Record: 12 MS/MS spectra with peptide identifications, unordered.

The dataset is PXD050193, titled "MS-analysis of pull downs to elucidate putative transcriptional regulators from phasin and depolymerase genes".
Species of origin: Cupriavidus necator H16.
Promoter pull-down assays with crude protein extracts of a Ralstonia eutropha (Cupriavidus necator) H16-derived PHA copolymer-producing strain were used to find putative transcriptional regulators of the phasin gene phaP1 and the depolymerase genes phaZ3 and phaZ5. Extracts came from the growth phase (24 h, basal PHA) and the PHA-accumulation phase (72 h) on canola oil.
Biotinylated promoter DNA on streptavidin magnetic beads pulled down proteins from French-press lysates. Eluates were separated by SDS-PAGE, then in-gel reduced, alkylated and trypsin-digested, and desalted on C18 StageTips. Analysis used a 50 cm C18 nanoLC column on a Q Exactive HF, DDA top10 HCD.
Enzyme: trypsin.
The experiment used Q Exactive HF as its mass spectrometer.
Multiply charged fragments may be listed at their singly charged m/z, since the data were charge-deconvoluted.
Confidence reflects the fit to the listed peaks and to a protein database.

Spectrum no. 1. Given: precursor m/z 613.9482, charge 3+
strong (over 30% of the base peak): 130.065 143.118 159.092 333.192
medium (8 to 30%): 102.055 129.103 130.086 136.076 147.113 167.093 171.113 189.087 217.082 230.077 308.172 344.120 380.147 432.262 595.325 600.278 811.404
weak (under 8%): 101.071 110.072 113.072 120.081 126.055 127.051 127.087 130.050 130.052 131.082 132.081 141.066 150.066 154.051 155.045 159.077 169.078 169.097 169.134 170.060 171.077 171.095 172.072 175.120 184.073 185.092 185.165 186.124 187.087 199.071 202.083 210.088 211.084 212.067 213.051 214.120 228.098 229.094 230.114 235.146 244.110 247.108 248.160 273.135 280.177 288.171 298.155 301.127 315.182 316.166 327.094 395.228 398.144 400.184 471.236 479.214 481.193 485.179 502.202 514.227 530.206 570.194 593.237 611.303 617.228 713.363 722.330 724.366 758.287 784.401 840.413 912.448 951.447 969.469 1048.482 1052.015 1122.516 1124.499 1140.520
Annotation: {"147.113": "y1", "333.192": "y2", "432.262": "y3", "595.325": "y4", "724.366": "y5", "811.404": "y6", "912.448": "y7", "969.469": "y8", "171.113": "b2", "400.184": "b4", "514.227": "b5", "129.103": "y1-H2O", "130.086": "y1-NH3", "315.182": "y2-H2O", "316.166": "y2-NH3", "1122.516": "y10-H2O", "143.118": "a2", "131.082": "int. GT-CO", "141.066": "int. GT-H2O", "159.077": "int. GT", "171.077": "int. TS-H2O", "172.072": "int. GN", "186.124": "int. VN-CO", "189.087": "int. TS", "199.071": "int. SE-H2O", "202.083": "int. ND-CO", "214.120": "int. VN", "217.082": "int. SE", "229.094": "int. GNG", "230.077": "int. ND", "244.110": "int. WG", "344.120": "int. NDN", "380.147": "int. SEY", "479.214": "int. SEYV", "481.193": "int. TSEY", "102.055": "E immonium", "136.076": "Y immonium", "159.092": "W immonium"}
Hits:
1. AVNDNWGNGTSEYVWK [firm, 99%]
Modifications: none
Calculated monoisotopic mass: 1838.8224 Da
Precursor error: +0.2 ppm
Backbone bonds with an ion: 11 of 15

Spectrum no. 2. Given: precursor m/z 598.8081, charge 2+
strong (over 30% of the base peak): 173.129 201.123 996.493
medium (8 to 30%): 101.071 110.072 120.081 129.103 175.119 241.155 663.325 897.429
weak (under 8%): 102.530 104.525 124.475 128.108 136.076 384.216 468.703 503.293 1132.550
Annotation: {"175.119": "y1", "503.293": "y5", "663.325": "y6", "897.429": "y8", "996.493": "y9", "201.123": "b2", "173.129": "a2", "120.081": "F immonium"}
Hits:
1. TVVSFC[+57.0215]TGGIR [firm, 99%]
Modifications: carbamidomethylation on C6
Calculated monoisotopic mass: 1195.6019 Da
Precursor error: -0.2 ppm
Backbone bonds with an ion: 5 of 10

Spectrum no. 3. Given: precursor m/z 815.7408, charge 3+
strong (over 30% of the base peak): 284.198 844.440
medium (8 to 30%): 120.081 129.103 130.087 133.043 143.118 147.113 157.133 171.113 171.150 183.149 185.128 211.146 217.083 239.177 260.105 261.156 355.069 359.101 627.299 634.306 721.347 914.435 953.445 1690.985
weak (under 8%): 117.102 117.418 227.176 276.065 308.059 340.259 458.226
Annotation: {"147.113": "y1", "634.306": "y6", "844.440": "y8", "185.128": "b2", "458.226": "b5", "914.435": "b9", "129.103": "y1-H2O", "130.087": "y1-NH3", "157.133": "a2", "627.299": "int. PLSEEA", "133.043": "C(cam) immonium"}
Hits:
1. IADSALDEVVVC[+57.0215]DTIPLSEEAAK [good, 90%]
Modifications: carbamidomethylation on C12
Calculated monoisotopic mass: 2444.1992 Da
Precursor error: +0.5 ppm
Backbone bonds with an ion: 6 of 22

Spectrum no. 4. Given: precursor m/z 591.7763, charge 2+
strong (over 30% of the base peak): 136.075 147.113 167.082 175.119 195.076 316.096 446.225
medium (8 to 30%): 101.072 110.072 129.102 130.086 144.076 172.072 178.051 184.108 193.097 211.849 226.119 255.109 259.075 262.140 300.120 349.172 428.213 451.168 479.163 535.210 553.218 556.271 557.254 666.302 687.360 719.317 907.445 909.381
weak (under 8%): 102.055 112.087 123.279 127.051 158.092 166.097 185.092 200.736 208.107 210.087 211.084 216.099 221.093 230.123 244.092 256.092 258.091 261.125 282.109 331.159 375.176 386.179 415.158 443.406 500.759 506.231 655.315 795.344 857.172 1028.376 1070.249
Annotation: {"147.113": "y1", "262.140": "y2", "349.172": "y3", "446.225": "y4", "687.360": "y6", "907.445": "y8", "129.102": "y1-H2O", "130.086": "y1-NH3", "331.159": "y3-H2O", "428.213": "y4-H2O", "556.271": "y5-H2O", "557.254": "y5-NH3", "258.091": "b2-H2O", "259.075": "b2-NH3", "316.096": "b3-NH3", "479.163": "b4-NH3", "719.317": "b6-H2O", "101.072": "a1", "167.082": "int. PS-H2O", "185.092": "int. PS", "193.097": "int. GY-CO", "221.093": "int. GY", "226.119": "int. QP", "282.109": "int. PSD-H2O", "300.120": "int. PSD", "136.075": "Y immonium"}
Hits:
1. QM[+15.9949]GYLQPSDK [firm, 99%]
Modifications: oxidation on M2
Calculated monoisotopic mass: 1181.5387 Da
Precursor error: -0.5 ppm
Backbone bonds with an ion: 6 of 9

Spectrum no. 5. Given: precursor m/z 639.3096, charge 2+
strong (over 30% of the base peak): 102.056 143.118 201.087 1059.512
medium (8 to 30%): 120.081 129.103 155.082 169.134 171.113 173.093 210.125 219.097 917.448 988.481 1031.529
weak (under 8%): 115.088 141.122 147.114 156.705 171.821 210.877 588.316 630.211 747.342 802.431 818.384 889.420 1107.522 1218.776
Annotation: {"219.097": "y2", "1107.522": "y10", "171.113": "b2", "588.316": "b5", "802.431": "b7", "917.448": "b8", "988.481": "b9", "1059.512": "b10", "201.087": "y2-H2O", "143.118": "a2", "1031.529": "a10", "102.056": "E immonium", "120.081": "F immonium"}
Hits:
1. AVNFRVDDAAEA [firm, 99%]
Modifications: none
Calculated monoisotopic mass: 1276.6048 Da
Precursor error: -0.1 ppm
Backbone bonds with an ion: 6 of 11

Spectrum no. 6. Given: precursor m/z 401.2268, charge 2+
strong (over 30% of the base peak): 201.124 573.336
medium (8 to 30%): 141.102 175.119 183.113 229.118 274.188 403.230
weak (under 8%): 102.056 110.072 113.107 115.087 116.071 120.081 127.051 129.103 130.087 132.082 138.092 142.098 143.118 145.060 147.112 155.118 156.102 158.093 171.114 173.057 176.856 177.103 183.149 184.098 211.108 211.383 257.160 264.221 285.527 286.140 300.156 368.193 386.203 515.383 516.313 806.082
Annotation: {"175.119": "y1", "274.188": "y2", "403.230": "y3", "516.313": "y4", "573.336": "y5", "229.118": "b2", "286.140": "b3", "158.093": "y1-NH3", "257.160": "y2-NH3", "386.203": "y3-NH3", "211.108": "b2-H2O", "201.124": "a2", "143.118": "int. LG-CO", "171.114": "int. LG", "300.156": "int. GIE", "102.056": "E immonium"}
Hits:
1. DLGIEVR [firm, 98%]
Modifications: none
Calculated monoisotopic mass: 800.4392 Da
Precursor error: -0.2 ppm
Backbone bonds with an ion: 5 of 6

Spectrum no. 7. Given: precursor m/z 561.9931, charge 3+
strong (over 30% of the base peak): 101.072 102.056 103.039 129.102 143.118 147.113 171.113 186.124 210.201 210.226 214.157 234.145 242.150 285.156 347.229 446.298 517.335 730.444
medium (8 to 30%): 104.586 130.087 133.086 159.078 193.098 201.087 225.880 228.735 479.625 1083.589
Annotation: {"147.113": "y1", "234.145": "y2", "347.229": "y3", "446.298": "y4", "517.335": "y5", "730.444": "y7", "159.078": "b2", "129.102": "y1-H2O", "130.087": "y1-NH3", "242.150": "int. AGL", "285.156": "int. GLN", "101.072": "Q immonium", "102.056": "E immonium"}
Hits:
1. ASLQLAEAGLNVAVLSK [good, 90%]
Modifications: none
Calculated monoisotopic mass: 1682.9567 Da
Precursor error: +0.5 ppm
Backbone bonds with an ion: 7 of 16

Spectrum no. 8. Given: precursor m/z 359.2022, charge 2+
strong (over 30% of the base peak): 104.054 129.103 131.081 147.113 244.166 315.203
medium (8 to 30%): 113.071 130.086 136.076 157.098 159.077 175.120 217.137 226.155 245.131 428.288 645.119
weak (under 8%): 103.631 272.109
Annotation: {"147.113": "y1", "244.166": "y2", "315.203": "y3", "428.288": "y4", "159.077": "b2", "129.103": "y1-H2O", "130.086": "y1-NH3", "226.155": "y2-H2O", "272.109": "b3-H2O", "131.081": "a2", "217.137": "int. ML-CO", "245.131": "int. ML", "104.054": "M immonium"}
Hits:
1. GTMLAPK [firm, 99%]
Modifications: none
Calculated monoisotopic mass: 716.3891 Da
Precursor error: +1.0 ppm
Backbone bonds with an ion: 5 of 6

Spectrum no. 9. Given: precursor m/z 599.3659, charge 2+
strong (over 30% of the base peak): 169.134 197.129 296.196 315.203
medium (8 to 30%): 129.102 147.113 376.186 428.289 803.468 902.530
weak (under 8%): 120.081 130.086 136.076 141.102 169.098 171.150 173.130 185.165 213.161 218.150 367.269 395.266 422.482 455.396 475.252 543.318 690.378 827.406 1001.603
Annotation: {"147.113": "y1", "218.150": "y2", "315.203": "y3", "428.289": "y4", "543.318": "y5", "690.378": "y6", "803.468": "y7", "902.530": "y8", "1001.603": "y9", "197.129": "b2", "296.196": "b3", "395.266": "b4", "129.102": "y1-H2O", "130.086": "y1-NH3", "169.134": "a2", "367.269": "a4", "141.102": "int. PA-CO", "169.098": "int. PA", "185.165": "int. VL-CO", "213.161": "int. VL", "376.186": "int. LFD", "475.252": "int. VLFD", "120.081": "F immonium"}
Hits:
1. VPVVLFDLPAK [firm, 99%]
Modifications: none
Calculated monoisotopic mass: 1196.7169 Da
Precursor error: +0.3 ppm
Backbone bonds with an ion: 9 of 10

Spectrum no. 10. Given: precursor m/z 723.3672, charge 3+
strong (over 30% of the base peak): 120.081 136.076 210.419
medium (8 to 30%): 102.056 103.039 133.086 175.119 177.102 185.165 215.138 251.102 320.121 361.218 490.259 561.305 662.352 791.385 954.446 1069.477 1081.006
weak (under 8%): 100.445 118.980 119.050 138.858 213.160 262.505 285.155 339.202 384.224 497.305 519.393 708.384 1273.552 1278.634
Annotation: {"175.119": "y1", "361.218": "y3", "490.259": "y4", "561.305": "y5", "662.352": "y6", "791.385": "y7", "954.446": "y8", "1069.477": "y9", "1273.552": "y11", "213.160": "b2", "384.224": "b4", "497.305": "b5", "708.384": "b7-NH3", "185.165": "a2", "285.155": "int. LGN", "320.121": "int. GFD", "102.056": "E immonium", "120.081": "F immonium", "136.076": "Y immonium"}
Hits:
1. VLGNLLDVAGFDYETAESVR [firm, 99%]
Modifications: none
Calculated monoisotopic mass: 2167.0797 Da
Precursor error: +0.0 ppm
Backbone bonds with an ion: 12 of 19

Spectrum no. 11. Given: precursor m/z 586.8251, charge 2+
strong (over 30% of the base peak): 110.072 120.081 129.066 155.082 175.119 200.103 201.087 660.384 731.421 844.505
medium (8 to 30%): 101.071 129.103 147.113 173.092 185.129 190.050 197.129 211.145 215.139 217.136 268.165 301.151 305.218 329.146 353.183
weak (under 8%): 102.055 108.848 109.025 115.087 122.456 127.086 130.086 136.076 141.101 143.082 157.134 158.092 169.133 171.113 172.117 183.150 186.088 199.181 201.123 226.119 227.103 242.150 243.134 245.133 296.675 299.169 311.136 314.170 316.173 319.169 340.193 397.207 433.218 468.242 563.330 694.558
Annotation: {"175.119": "y1", "563.330": "y4", "660.384": "y5", "731.421": "y6", "844.505": "y7", "129.066": "b2", "200.103": "b3", "329.146": "b4", "158.092": "y1-NH3", "433.218": "y3-NH3", "311.136": "b4-H2O", "101.071": "a2", "301.151": "a4", "115.087": "int. AA-CO", "143.082": "int. AA", "157.134": "int. LA-CO", "173.092": "int. AE-CO", "183.150": "int. PL-CO", "185.129": "int. LA", "201.087": "int. AE", "211.145": "int. PL", "215.139": "int. EL-CO", "243.134": "int. EL", "314.170": "int. AEL", "102.055": "E immonium", "120.081": "F immonium"}
Hits:
1. GAAELAPLFQR [firm, 99%]
Modifications: none
Calculated monoisotopic mass: 1171.6350 Da
Precursor error: +0.6 ppm
Backbone bonds with an ion: 7 of 10

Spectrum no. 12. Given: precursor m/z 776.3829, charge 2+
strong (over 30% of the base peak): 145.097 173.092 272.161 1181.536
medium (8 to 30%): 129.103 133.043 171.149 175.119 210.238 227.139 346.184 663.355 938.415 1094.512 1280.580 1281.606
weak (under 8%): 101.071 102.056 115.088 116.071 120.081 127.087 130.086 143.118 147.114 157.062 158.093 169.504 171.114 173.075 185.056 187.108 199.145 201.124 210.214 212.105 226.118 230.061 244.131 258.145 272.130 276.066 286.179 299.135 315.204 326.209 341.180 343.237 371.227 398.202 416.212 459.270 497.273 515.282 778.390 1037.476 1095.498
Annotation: {"175.119": "y1", "346.184": "y3", "459.270": "y4", "663.355": "y6", "778.390": "y7", "938.415": "y8", "1037.476": "y9", "1094.512": "y10", "1181.536": "y11", "173.092": "b2", "272.161": "b3", "371.227": "b4", "515.282": "b6", "158.093": "y1-NH3", "272.130": "y2-NH3", "497.273": "b6-H2O", "145.097": "a2", "343.237": "a4", "143.118": "int. AV-CO", "171.114": "int. AV", "171.149": "int. VV-CO", "187.108": "int. VS", "199.145": "int. VV", "226.118": "int. VSG-H2O", "244.131": "int. VSG", "276.066": "int. C[+57.0215]D", "286.179": "int. VVS", "120.081": "F immonium", "133.043": "C(cam) immonium"}
Hits:
1. TAVVSGVC[+57.0215]DGFIGNR [firm, 99%]
Modifications: carbamidomethylation on C8
Calculated monoisotopic mass: 1550.7511 Da
Precursor error: +0.1 ppm
Backbone bonds with an ion: 11 of 14